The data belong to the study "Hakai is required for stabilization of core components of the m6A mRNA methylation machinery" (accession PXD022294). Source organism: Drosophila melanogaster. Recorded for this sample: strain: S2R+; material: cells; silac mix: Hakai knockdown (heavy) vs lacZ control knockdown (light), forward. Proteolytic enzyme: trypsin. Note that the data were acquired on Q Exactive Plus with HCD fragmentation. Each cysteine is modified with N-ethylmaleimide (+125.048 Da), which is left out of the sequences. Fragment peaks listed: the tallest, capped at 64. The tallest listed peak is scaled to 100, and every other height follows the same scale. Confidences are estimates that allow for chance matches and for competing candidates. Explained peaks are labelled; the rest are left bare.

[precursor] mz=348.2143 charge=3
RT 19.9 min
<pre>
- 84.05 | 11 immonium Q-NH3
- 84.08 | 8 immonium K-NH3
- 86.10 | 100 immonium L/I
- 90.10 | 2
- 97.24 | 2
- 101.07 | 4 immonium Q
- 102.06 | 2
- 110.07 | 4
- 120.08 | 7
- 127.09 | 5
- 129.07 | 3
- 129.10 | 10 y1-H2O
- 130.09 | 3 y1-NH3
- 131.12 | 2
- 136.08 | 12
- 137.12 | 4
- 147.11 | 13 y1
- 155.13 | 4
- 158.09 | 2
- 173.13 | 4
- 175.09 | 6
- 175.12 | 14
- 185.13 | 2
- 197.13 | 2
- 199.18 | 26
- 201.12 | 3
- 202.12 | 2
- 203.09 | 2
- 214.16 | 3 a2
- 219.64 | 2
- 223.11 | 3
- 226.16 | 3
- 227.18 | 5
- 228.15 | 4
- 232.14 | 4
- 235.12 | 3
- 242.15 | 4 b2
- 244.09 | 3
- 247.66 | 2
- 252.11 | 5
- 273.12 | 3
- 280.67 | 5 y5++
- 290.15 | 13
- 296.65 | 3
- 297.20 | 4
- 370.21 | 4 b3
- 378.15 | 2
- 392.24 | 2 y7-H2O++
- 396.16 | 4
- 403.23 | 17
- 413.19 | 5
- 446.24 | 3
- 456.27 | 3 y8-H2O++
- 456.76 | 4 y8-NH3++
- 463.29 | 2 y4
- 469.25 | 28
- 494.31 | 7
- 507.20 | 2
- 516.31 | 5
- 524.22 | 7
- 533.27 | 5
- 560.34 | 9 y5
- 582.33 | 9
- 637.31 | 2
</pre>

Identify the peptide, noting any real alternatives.
#1 IQQIPSTKK (confident, 99%)

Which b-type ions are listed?
b2 and b3.

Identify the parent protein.
ATP-binding cassette sub-family F member 2 (Dmel\CG9281, Q9VXR5), residues 21 to 29; number of other genes with the same peptide: 1.

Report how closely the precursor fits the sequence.
By calculation the m/z is 348.2134, which means an error of +2.7 ppm.